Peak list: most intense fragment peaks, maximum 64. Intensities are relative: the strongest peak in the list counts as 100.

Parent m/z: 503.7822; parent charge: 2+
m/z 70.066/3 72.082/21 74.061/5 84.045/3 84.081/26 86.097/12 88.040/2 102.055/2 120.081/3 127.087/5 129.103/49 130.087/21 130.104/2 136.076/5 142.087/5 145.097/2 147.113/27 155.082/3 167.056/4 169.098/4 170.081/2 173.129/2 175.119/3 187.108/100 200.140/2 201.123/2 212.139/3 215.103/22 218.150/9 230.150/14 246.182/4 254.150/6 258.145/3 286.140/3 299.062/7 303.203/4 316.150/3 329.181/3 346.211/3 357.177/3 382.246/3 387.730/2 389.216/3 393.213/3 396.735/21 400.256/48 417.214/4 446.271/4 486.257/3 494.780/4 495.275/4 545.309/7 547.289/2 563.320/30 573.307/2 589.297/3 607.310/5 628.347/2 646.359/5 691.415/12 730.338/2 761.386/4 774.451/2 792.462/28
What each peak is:
| m/z | ion |
|---|---|
| 70.066 | immonium P |
| 72.082 | immonium V |
| 74.061 | immonium T |
| 84.081 | immonium K-NH3 |
| 88.040 | a1 |
| 127.087 | internal-PG-CO |
| 129.103 | y1-H2O |
| 130.087 | y1-NH3 |
| 130.104 | y1-H2O iso1 |
| 136.076 | immonium Y |
| 147.113 | y1 |
| 155.082 | internal-PG |
| 173.129 | internal-VT-CO |
| 187.108 | a2 |
| 201.123 | internal-VT |
| 212.139 | internal-TK-H2O |
| 215.103 | b2 |
| 230.150 | internal-TK |
| 246.182 | y2 |
| 254.150 | internal-PGV |
| 303.203 | y3 |
| 316.150 | b3 |
| 346.211 | y6(2+) |
| 382.246 | y4-H2O |
| 387.730 | y7-H2O(2+) |
| 389.216 | internal-KYP |
| 393.213 | internal-TKY |
| 396.735 | y7(2+) |
| 400.256 | y4 |
| 417.214 | internal-YPGV |
| 446.271 | y8(2+) |
| 494.780 | parent-H2O(2+) |
| 563.320 | y5 |
| 589.297 | b5-H2O |
| 607.310 | b5 |
| 691.415 | y6 |
| 761.386 | b7 |
| 774.451 | y7-H2O |
| 792.462 | y7 |
Potential peptides:
1) DVTKYPGVK (secure, 99%)
Formula: C46H75N11O14
Error: +0.3 ppm
Share of listed intensity explained: 84%
Bonds covered: 8 of 8
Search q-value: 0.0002
Observed mass: 1005.550 Da
Residues the ladder does not order: none

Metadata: Sampled organism(s): Segatella baroniae B14. Sample conditions: strain: B14; material: cells; medium: M2-B. Digested with trypsin. The fragmentation method was HCD, and the measurements were made on Q Exactive HF.